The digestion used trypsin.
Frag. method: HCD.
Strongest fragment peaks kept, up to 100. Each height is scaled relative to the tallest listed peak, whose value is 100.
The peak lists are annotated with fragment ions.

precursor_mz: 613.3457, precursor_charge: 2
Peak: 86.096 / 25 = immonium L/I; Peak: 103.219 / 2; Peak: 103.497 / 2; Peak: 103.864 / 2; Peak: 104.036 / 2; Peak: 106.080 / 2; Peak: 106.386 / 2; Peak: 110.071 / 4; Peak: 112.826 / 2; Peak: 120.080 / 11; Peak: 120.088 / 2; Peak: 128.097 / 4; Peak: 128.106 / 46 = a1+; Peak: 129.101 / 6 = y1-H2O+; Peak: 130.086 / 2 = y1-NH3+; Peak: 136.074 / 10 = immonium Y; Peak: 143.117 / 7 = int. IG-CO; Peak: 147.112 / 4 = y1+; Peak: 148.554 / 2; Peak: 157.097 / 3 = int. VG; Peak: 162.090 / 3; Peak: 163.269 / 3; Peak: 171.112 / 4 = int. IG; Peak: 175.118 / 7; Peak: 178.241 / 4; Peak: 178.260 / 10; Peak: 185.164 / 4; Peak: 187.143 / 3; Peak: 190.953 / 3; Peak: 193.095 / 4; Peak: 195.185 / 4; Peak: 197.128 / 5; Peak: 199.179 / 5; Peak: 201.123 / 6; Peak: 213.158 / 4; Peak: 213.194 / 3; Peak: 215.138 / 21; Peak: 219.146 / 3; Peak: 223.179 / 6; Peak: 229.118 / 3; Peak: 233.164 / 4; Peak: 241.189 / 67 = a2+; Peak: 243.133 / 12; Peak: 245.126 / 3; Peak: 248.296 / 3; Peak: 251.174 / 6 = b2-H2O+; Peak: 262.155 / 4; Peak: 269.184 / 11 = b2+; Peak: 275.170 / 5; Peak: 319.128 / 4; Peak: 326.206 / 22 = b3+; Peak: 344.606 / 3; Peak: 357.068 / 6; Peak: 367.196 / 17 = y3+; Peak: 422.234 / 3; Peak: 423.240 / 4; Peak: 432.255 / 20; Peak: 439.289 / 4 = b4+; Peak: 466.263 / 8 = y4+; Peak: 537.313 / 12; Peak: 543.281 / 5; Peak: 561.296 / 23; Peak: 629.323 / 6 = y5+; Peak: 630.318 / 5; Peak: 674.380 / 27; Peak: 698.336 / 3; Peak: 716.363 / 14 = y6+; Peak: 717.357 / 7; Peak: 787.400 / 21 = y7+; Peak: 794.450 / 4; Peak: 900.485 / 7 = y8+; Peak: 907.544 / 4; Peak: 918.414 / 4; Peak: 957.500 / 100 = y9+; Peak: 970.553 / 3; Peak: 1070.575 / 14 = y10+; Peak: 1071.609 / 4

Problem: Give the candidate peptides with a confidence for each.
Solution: [Acetyl]-LIGLASYVGYK [0.85] / other [0.15]

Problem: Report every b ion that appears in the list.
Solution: b2, b3 and b4.

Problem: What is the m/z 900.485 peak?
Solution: m/z 900.485 corresponds to y8+, i.e. the last 8 residues (LASYVGYK), charge 1+.